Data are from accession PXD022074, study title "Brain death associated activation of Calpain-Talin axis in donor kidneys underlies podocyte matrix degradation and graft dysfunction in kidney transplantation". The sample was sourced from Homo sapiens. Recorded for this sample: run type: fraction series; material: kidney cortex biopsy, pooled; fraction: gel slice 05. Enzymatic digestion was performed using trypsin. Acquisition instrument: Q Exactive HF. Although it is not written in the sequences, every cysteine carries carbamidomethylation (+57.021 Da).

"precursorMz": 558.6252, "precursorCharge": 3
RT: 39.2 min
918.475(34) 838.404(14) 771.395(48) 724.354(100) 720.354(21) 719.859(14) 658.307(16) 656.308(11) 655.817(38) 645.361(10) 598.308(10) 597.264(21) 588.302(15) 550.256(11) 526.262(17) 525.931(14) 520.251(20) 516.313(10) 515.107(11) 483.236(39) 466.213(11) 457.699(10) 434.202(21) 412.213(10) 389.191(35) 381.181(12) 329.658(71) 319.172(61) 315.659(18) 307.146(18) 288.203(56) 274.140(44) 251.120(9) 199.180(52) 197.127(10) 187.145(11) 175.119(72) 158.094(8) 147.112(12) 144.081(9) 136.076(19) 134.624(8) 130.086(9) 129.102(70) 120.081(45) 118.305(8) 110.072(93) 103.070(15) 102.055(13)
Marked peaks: 175.12 (y1 +R); 319.17 (y3 +GS); 434.20 (y4 +D); 597.26 (y5 +Y); 520.25 (y9++); 598.31 (y10++ +R); 655.82 (y11++ +D); 724.35 (y12++ +H); 483.24 (y12+++); 158.09 (y1-NH3); 199.18 (a2); 102.06 (imm E); 110.07 (imm H); 136.08 (imm Y)
Assignment: LIHDRELSLYDGSR, 0.99
Molecular formula: C72H116N22O24
Bond coverage: 8 of 13
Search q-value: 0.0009
Organism: Homo sapiens